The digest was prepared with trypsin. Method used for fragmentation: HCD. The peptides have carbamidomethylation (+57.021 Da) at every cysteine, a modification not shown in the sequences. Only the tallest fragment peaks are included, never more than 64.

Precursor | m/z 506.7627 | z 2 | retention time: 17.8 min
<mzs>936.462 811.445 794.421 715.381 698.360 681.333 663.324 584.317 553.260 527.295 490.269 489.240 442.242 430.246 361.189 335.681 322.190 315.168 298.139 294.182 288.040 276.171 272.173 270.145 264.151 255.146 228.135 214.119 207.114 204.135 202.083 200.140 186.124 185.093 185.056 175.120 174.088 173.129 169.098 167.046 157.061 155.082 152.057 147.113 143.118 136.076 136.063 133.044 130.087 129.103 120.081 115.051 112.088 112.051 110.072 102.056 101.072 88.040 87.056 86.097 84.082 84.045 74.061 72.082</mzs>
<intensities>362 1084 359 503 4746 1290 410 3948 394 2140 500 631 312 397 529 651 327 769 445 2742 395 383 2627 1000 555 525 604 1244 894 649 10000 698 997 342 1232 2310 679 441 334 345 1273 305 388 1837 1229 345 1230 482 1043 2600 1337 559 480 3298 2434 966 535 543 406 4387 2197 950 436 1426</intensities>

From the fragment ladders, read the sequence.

A precursor at m/z 506.7627 with charge 2+ means a neutral mass of 1011.511 Da.

y series, read from the C-terminus, starting from water plus a proton (19.018):
y1 175.120: +156.102 = R
y2 272.173: +97.053 = P
y4 430.246: +158.073 = a gap that fits A + S, or G + T (order open)
y5 527.295: +97.049 = P
y6 584.317: +57.022 = G
y7 698.360: +114.043 = N
y8 811.445: +113.085 = L/I
From the last y ion to the intact peptide (MH+): 201.07 = a gap that fits N + S (order open)

Here is the b series, read from the N-terminus and starting from a proton (1.007):
b2 202.083: +201.076 = a gap that fits N + S (order open)
b3 315.168: +113.085 = L/I

Together the steps give [201.076]LNGP[158.073]PR, with each open stretch written as its mass. Leu and Ile weigh the same, so both are written L.

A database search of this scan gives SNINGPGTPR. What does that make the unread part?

The gap of 201.076 is SN, calculated 201.075.
The gap of 158.073 is GT, calculated 158.069.
The peptide's calculated mass is 1011.510 Da.

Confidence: confident, 99%
Annotated peaks:
- 74.061: imm(T)
- 86.097: imm(L/I)
- 87.056: imm(N)
- 112.088: imm(R-NH3)
- 155.082: GP internal
- 174.088: a2
- 175.120: y1
- 185.056: b2-NH3
- 200.140: NI-CO internal
- 202.083: b2
- 228.135: NI internal
- 255.146: y2-NH3
- 264.151: y5²⁺
- 272.173: y2
- 298.139: b3-NH3
- 315.168: b3
- 430.246: y4
- 527.295: y5
- 584.317: y6
- 681.333: y7-NH3
- 698.360: y7
- 794.421: y8-NH3
- 811.445: y8